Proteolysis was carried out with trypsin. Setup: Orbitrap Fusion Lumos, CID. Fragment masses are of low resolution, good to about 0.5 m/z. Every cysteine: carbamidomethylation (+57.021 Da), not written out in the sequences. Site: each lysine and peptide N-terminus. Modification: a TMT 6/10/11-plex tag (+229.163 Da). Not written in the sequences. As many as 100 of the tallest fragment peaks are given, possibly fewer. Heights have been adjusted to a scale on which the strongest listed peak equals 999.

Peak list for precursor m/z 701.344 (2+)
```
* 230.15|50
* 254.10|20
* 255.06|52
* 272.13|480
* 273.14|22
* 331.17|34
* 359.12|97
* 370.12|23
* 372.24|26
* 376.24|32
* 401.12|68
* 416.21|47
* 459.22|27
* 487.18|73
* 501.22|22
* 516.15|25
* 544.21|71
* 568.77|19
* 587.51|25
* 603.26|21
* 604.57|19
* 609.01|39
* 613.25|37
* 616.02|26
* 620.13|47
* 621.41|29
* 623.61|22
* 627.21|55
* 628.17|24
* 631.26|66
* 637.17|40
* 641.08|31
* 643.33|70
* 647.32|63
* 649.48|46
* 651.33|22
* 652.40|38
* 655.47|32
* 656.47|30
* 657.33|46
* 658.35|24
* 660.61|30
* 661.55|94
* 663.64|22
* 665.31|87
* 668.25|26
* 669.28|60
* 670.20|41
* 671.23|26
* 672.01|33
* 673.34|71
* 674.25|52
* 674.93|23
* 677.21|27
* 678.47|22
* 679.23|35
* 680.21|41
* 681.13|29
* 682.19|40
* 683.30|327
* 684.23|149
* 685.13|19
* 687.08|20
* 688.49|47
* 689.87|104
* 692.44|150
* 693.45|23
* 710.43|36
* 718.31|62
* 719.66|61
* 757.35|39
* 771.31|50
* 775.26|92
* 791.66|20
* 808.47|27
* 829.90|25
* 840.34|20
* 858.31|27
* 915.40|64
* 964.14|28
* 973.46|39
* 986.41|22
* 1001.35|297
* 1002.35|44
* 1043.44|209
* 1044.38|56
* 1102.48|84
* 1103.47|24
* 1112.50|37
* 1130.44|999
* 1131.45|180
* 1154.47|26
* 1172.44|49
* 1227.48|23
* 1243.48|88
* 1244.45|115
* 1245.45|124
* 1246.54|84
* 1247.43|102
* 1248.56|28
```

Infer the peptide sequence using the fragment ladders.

For the precursor at m/z 701.344 in charge state 2+, the neutral mass is 1400.673 Da.

Start at 19.018 (water plus a proton) and follow the y series from the C-terminus:
y2 272.13: +253.11 = perhaps P + R (order unknown)
y3 401.12: +128.99 = E
y5 627.21: +226.09 = perhaps E + P, or L/I + L/I (order unknown)
y6 684.23: +57.02 = G
y7 771.31: +87.08 = S
y8 858.31: +87.00 = S
y9 915.40: +57.09 = G
y10 986.41: +71.01 = A
y11 1043.44: +57.03 = G
Interval from the last y ion to the full peptide (MH+): 358.24 = E with the terminal +229.16

b ions in order from the N-terminus, measured from a proton (1.007):
b1 359.12: +358.11 = E with the terminal +229.16
b2 416.21: +57.09 = G
b3 487.18: +70.97 = A
b4 544.21: +57.03 = G
b5 631.26: +87.05 = S
b6 718.31: +87.05 = S
b7 775.26: +56.95 = G
b9 1001.35: +226.09 = perhaps E + P, or L/I + L/I (order unknown)
b10 1130.44: +129.09 = E
b11 1227.48: +97.04 = P
The last b ion falls 156.19 short of MH+ minus water, which corresponds to R

Reading, N- to C-terminus: EGAGSSG[gap 226.09]EPR (unresolved stretches are given as masses).

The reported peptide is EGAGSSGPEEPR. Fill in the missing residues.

- PE: calculated 226.095, observed 226.09
Whole peptide: calculated 1400.673 Da, measured 1400.673.

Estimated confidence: near certain
Fragment assignments: 272.13 (y2); 401.12 (y3); 627.21 (y5); 684.23 (y6); 771.31 (y7); 858.31 (y8); 915.40 (y9); 986.41 (y10); 1043.44 (y11); 359.12 (b1); 416.21 (b2); 487.18 (b3); 544.21 (b4); 631.26 (b5); 718.31 (b6); 775.26 (b7); 1001.35 (b9); 1130.44 (b10); 1227.48 (b11); 254.10 (y2-H2O); 255.06 (y2-NH3); 840.34 (y8-H2O); 613.25 (b5-H2O); 757.35 (b7-H2O); 1112.50 (b10-H2O); 331.17 (a1); 459.22 (a3); 516.15 (a4); 603.26 (a5); 1102.48 (a10); 692.44 (parent-H2O^2); 628.17 (y5 13C); 685.13 (y6 13C); 1002.35 (b9 13C); 1044.38 (y11 13C); 1131.45 (b10 13C)